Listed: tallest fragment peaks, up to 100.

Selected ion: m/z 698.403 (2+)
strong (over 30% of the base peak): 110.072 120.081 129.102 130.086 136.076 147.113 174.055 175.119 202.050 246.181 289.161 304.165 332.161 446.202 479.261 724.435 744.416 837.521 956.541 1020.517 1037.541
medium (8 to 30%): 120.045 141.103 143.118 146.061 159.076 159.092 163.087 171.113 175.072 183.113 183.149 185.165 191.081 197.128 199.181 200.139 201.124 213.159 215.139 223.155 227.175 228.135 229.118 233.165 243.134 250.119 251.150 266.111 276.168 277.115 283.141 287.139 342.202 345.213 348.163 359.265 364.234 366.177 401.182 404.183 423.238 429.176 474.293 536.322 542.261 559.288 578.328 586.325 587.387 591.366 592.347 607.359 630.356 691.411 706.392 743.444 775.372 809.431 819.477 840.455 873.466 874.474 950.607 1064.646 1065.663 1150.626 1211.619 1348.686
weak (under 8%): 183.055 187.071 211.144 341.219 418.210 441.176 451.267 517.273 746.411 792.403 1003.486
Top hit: W(diox)LNLLHLDIVK (probable)
Mods: dioxidation on W1
Chemical formula: C66H106N16O17
Calculated monoisotopic mass: 1394.7922 Da
Intensity explained: 42%
Backbone bonds with an ion: 9 of 10
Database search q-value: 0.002
Measured neutral mass: 1394.791 Da
Fragment matches: 110.07 -> imm(H) | 129.10 -> y1-18 | 130.09 -> y1-17 | 147.11 -> y1 | 159.09 -> imm(W) | 191.08 -> a1 | 246.18 -> y2 | 304.17 -> a2 | 332.16 -> b2 | 341.22 -> int(LNL) | 342.20 -> int(LDI) | 359.27 -> y3 | 364.23 -> int(LLH) | 366.18 -> int(HLD) | 418.21 -> a3 | 429.18 -> b3-17 | 446.20 -> b3 | 474.29 -> y4 | 479.26 -> int(LHLD) | 542.26 -> b4-17 | 559.29 -> b4 | 724.44 -> y6 | 792.40 -> b6-17 | 809.43 -> b6 | 837.52 -> y7 | 950.61 -> y8 | 1020.52 -> b8-17 | 1037.54 -> b8 | 1064.65 -> y9 | 1150.63 -> b9

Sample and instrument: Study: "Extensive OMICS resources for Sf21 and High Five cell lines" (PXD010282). Organisms in this study: Spodoptera frugiperda and Trichoplusia ni. Experimental condition: strain: Sf21; material: cells; extract: tryptic peptides, high pH reversed-phase prefractionated; method: MaxQuant Andromeda peak list, HCD FTMS. Protease for the digest: trypsin. Peaks come from MaxQuant's processed lists, in which most multiply charged fragments are given as 1+.